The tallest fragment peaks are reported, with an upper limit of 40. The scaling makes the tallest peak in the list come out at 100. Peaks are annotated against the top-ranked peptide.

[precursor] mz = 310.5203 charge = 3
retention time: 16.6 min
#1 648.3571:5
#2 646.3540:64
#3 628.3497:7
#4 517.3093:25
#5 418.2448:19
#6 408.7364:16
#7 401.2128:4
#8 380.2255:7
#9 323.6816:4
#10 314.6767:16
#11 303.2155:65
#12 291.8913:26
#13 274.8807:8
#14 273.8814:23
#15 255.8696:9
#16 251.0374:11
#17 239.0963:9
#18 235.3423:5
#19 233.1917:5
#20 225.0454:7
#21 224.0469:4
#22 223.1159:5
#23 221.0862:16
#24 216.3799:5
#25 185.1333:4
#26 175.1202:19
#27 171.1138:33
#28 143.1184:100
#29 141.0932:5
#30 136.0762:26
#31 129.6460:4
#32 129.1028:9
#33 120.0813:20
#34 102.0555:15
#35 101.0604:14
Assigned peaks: 175.1202: y1+ +R | 303.2155: y2+ +K | 418.2448: y3+ +D | 517.3093: y4+ +V | 646.3540: y5+ +E | 323.6816: y5++ | 380.2255: y6++ +L | 408.7364: y7++ +G | 171.1138: b2+ +IG | 401.2128: y3-NH3+ | 628.3497: y5-H2O+ | 314.6767: y5-H2O++ | 143.1184: a2+ | 102.0555: imm E
Candidate sequences:
* IGLEVDKR [99%]
Modified residues: none | Bonds covered: 7 of 7 | Organism: Saccharomyces cerevisiae | Observed mass: 928.539 Da | Residues the ladder does not order: none

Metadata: Source species: Saccharomyces cerevisiae. The study screens AMPylated (and phosphorylated) proteins in yeast mitochondria from wild-type cells and cells lacking the SelO-family AMPylase Fmp40. Percoll-purified mitochondria from both strains were analysed label-free, alongside Trx3-myc pull-downs from both backgrounds. A role for Atp16 serine 29 modification in ATP synthase coupling was then tested with point mutants. Experimental condition: material: mitochondria; genotype: wild type; method: Orbitrap Exploris 480, DDA positive mode. The proteins were cleaved with trypsin. Fragmentation mode: HCD.